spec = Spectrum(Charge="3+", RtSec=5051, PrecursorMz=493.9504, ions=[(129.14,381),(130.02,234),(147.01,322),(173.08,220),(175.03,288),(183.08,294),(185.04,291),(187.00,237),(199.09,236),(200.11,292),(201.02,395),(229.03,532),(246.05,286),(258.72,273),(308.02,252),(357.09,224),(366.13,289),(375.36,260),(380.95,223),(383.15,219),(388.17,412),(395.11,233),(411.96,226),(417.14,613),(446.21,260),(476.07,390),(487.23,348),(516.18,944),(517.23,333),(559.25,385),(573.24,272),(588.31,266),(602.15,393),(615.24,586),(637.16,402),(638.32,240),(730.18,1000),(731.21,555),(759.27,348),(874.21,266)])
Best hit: KM[Oxidation]FTLLDVVNRK
P(correct): 0.99
Not ruled out: none found
Modified residues: oxidation on M2; Formula: C66H114N18O18S; Mass error: +1.0 ppm; Share of listed intensity explained: 42%; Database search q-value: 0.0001; Taxon: Homo sapiens; Precursor neutral mass: 1478.829 Da; Residues whose order the peaks leave open: K1-L5, N10-R11
Matched peaks:
  147.01 y1
  258.72 y4^2+
  308.02 y5^2+
  357.09 y6-17^2+ or y6-18^2+
  366.13 y6^2+
  395.11 a3
  417.14 y3
  516.18 y4
  517.23 y4 M+1
  615.24 y5
  637.16 b5
  730.18 y6
  731.21 y6 M+1

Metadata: The analysed material came from Homo sapiens. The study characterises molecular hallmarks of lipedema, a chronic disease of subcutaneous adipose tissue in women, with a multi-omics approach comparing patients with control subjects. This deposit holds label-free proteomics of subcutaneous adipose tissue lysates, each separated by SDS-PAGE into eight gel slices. Cleaved with trypsin. Acquisition was done on Orbitrap Fusion Lumos. MS2 resolution: low (0.5 m/z tolerance).